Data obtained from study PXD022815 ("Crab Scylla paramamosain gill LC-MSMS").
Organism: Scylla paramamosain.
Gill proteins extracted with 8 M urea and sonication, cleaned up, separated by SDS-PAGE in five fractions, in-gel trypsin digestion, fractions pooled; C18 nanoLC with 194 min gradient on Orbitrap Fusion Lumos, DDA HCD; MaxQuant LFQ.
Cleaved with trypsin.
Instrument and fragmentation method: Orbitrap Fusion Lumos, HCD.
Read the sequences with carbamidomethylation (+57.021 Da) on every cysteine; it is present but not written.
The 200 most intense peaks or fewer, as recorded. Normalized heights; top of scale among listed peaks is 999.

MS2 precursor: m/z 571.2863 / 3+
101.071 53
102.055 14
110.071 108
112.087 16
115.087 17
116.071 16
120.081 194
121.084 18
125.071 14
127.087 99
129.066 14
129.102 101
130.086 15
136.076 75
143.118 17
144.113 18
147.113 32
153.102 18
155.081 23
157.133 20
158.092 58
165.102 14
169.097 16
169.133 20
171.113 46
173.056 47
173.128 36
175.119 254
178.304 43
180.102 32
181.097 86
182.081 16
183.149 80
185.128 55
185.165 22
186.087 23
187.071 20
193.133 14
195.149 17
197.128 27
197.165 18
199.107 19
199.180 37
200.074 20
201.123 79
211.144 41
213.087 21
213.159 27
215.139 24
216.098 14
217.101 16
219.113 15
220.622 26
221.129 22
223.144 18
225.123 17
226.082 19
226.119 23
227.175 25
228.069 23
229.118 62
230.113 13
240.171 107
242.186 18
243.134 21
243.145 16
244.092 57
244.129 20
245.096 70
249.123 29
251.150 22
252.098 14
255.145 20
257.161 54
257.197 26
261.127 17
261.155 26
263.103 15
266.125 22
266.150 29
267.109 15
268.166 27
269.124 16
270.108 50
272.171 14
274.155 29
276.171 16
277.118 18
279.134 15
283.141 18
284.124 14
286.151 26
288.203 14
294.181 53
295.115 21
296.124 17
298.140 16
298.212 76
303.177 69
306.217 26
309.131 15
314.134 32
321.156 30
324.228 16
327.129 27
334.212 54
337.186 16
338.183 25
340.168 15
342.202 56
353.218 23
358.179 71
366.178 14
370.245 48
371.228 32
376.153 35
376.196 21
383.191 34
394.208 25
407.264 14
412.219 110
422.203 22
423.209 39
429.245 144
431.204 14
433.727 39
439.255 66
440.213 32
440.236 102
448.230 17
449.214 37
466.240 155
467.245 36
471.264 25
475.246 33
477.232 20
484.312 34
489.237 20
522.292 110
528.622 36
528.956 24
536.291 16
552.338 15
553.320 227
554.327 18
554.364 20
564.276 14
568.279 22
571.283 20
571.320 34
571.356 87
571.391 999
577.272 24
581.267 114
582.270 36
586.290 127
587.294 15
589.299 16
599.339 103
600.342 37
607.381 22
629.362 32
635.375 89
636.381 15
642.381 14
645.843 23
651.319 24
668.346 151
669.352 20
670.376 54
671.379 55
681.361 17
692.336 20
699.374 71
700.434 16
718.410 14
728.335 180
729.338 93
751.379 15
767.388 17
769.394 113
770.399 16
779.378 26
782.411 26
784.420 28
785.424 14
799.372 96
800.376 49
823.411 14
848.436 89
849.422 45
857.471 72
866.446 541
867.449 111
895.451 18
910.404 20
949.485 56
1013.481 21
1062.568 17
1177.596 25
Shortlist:
- M(+15.99)PILDIM(+15.99)PTDIHQR - confident, 99%
Molecular formula: C73H122N20O23S2
Theoretical neutral mass: 1710.8433 Da
Precursor mass error: -3.6 ppm
Precursor neutral mass: 1710.837 Da
Annotated peaks: 866.446: y7, 175.119: y1, 553.320: y4, 668.346: y5, 586.290: b5, 769.394: y6, 867.449: y7 M+1, 522.292: b5-CH4SO, 110.071: Imm-H, 440.236: y3, 848.436: y7-H2O, 635.375: b6-CH4SO, 181.097: b2-CH4SO, 699.374: b6, 358.179: b3, 245.096: b2, 303.177: y2, 439.255: internal PILD, 158.092: y1-NH3, 342.202: internal ILD, 949.485: y8-CH4SO, 671.379: a6, 294.181: b3-CH4SO, 101.071: Imm-Q, 849.422: y7-NH3, 433.727: y7(2+), 423.209: y3-NH3, 376.153: internal DIM(+15.99), 314.134: internal PTD, 220.622: y3(2+), 286.151: y2-NH3, 782.411: b7-CH4SO, 1177.596: y10-CH4SO, 471.264: b4, 651.319: y5-NH3, 568.279: b5-H2O, 1013.481: y8, 376.196: y6-H2O(2+), 489.237: internal LDIM(+15.99), 692.336: internal PTDIHQ, 669.352: y5 M+1, 554.327: y4 M+1, 681.361: b6-H2O, 1062.568: y9-CH4SO, 296.124: internal PTD-H2O, 536.291: y4-NH3, 770.399: y6 M+1, 324.228: internal PIL, 217.101: a2, 112.087: Imm-R-NH3, 636.381: b6-CH4SO M+1, 552.338: internal PILDI, 340.168: b3-H2O, 751.379: y6-H2O, 587.294: b5 M+1, 407.264: b4-CH4SO, 564.276: internal PTDIH, 366.178: internal DIH